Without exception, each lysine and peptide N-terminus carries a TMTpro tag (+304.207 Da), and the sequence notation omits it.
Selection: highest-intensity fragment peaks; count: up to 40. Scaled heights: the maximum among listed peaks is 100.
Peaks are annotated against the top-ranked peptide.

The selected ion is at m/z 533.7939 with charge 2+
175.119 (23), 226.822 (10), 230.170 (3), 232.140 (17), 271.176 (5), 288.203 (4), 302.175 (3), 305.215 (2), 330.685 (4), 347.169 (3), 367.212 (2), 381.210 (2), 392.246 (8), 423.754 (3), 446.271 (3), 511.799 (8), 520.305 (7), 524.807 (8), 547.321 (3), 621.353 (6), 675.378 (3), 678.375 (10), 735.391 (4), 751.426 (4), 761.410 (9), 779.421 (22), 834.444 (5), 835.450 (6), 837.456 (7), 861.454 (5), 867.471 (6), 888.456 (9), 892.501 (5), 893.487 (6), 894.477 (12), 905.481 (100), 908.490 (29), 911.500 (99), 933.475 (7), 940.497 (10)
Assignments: 175.119 = y1; 232.140 = y2; 347.169 = y3; 392.246 = b1; 835.450 = b6; 305.215 = intact tag
Best candidate: SLSGADGR, 0.90
Modifications: only the fixed ones
Formula: C37[13C]7H76N12[15N]2O16
Theoretical neutral mass: 1065.5739 Da
Precursor error: -0.6 ppm
Intensity explained: 12%
Bonds covered: 4 of 7
Measured neutral mass: 1065.573 Da

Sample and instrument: Digest: trypsin. These spectra were measured on Orbitrap Fusion Lumos.